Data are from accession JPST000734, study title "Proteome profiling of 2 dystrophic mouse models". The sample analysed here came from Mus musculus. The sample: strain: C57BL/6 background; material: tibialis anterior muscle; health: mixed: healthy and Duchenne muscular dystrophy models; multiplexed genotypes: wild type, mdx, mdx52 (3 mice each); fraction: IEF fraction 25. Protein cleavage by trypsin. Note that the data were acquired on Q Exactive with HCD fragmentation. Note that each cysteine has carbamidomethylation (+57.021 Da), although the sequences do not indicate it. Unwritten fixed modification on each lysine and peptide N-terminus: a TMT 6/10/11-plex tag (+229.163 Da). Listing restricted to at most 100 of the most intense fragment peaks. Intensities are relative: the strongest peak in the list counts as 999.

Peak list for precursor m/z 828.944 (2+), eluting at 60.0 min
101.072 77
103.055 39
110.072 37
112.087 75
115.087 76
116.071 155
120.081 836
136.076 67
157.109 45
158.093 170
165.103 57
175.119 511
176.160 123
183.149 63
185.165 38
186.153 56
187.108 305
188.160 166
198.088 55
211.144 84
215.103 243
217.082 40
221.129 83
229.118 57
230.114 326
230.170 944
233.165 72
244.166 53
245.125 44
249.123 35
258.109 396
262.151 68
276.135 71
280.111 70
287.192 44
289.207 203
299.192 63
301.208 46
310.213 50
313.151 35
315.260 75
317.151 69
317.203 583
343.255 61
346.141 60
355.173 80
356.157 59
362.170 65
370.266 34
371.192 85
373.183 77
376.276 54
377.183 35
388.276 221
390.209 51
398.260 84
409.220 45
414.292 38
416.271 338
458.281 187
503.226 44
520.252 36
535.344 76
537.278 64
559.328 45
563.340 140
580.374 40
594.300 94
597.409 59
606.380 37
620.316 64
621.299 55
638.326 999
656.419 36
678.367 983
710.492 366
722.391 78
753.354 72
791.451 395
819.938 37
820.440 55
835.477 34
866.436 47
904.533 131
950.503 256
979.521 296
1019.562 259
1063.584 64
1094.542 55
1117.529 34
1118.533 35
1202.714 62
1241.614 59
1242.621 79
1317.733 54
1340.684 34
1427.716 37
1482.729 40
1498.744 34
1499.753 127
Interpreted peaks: 175.119 is y1; 262.151 is y2; 390.209 is y3; 537.278 is y4; 638.326 is y5; 753.354 is y6; 377.183 is y6++; 866.436 is y7; 979.521 is y8; 1094.542 is y9; 1241.614 is y10; 1340.684 is y11; 317.203 is b1; 416.271 is b2; 563.340 is b3; 678.367 is b4; 791.451 is b5; 904.533 is b6; 1019.562 is b7; 157.109 is y1-H2O; 158.093 is y1-NH3; 245.125 is y2-NH3; 373.183 is y3-NH3; 520.252 is y4-NH3; 620.316 is y5-H2O; 621.299 is y5-NH3; 398.260 is b2-H2O; 289.207 is a1; 388.276 is a2; 535.344 is a3; 819.938 is prec-H2O++; 217.082 is int DT; 221.129 is int TF-CO; 229.118 is int DL; 249.123 is int TF; 276.135 is int FQ; 362.170 is int VFD; 101.072 is imm Q; 112.087 is imm R-NH3; 120.081 is imm F; 230.170 is intact tag; 820.440 is prec-H2O++ isotope; 1242.621 is y10 isotope
Top candidate: SVFDLIDTFQSR
Reliability: almost certain
Monoisotopic mass: 1655.8722 Da; Cleavages seen: 11 of 11; Protein: Coiled-coil domain-containing protein 80 (Ccdc80, Q8R2G6); Residues: 734-745; Measured neutral mass: 1655.873 Da; Residues whose order the peaks leave open: none